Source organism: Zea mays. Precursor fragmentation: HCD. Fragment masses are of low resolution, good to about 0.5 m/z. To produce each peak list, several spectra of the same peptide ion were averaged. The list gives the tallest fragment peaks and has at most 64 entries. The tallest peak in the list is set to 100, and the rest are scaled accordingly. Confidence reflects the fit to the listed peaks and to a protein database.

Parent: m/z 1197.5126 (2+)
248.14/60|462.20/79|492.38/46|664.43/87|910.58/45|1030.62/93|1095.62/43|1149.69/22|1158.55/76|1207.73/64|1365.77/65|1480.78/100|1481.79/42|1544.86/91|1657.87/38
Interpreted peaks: y4 (492.38), y6 +GD (664.43), y8 +VM[Oxidation] (910.58), y10 +TM[Oxidation] (1158.55), y14 (1544.86), y15 +I (1657.87), b2 +C[Carbamidomethyl]S (248.14), b4 +DV (462.20)
Proposed peptide: C[Carbamidomethyl]SDVSSTIDASLTM[Oxidation]VM[Oxidation]GDDMVK, probability 0.85
PTMs: carbamidomethylation on C1, oxidation on M14 and oxidation on M16 | Theoretical neutral mass: 2393.0107 Da | Protein: Glyceraldehyde-3-phosphate dehydrogenase A, chloroplastic (GAPA, P09315) | Taxon: Zea mays | Order taken from the database: C1-S2, D3-V4, S5-T7, D9-L12, T13-M14, V15-M16, G17-D18, D19-K22